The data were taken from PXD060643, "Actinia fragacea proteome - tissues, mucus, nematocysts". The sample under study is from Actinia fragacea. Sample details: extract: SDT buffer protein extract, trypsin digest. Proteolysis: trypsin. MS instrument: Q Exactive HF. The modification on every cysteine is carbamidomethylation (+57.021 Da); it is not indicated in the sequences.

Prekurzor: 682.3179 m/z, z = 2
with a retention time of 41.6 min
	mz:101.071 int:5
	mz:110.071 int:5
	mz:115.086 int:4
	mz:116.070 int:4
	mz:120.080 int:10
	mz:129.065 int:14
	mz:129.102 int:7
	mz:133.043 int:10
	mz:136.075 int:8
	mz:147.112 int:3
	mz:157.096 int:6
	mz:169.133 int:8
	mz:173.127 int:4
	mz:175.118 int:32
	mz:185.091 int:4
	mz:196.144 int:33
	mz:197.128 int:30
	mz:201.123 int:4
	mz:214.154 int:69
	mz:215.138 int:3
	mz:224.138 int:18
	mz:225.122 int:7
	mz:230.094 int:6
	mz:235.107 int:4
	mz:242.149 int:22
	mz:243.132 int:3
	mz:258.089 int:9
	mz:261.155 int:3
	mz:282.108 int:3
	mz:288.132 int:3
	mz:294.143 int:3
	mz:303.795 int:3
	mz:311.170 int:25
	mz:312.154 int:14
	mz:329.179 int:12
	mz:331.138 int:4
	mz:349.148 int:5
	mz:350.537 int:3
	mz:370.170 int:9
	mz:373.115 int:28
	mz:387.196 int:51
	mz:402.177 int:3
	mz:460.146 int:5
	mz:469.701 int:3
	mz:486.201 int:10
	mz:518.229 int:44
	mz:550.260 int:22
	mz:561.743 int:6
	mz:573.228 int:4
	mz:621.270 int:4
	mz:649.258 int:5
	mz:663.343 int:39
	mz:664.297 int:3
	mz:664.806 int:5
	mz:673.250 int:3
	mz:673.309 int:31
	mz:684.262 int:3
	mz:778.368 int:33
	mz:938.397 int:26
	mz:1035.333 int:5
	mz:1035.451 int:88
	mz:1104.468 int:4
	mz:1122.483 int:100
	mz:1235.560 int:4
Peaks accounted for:
  175.12 y1
  387.20 y3
  550.26 y4
  663.34 y5
  778.37 y6
  938.40 y7
  469.70 y7^2+
  1035.45 y8
  518.23 y8^2+
  1122.48 y9
  561.74 y9^2+
  1235.56 y10
  242.15 b2
  329.18 b3
  370.17 y3-NH3
  1104.47 y9-H2O
  224.14 b2-H2O
  225.12 b2-NH3
  311.17 b3-H2O
  312.15 b3-NH3
  684.26 b6-NH3
  101.07 a1
  214.15 a2
  673.31 p-H2O^2+
  157.10 SP-CO internal
  173.13 IS-CO internal
  185.09 SP internal
  201.12 IS internal
  230.09 PC-CO internal
  258.09 PC internal
  373.12 PCD internal
  460.15 SPCD internal
  486.20 PCDL internal
  649.26 PCDLY internal
  133.04 imm C(cam)
  136.08 imm Y
Putative peptide: QISPCDLYPDR
Posterior probability: 0.99
Chemical formula: C58H90N16O20S | Calculated mass: 1362.6238 Da | Bonds covered: 9 of 10 | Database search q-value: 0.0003 | Source protein: Mucin-5AC-like (LOC116293413, A0A6P8HLS4) | Protein positions: 1585-1595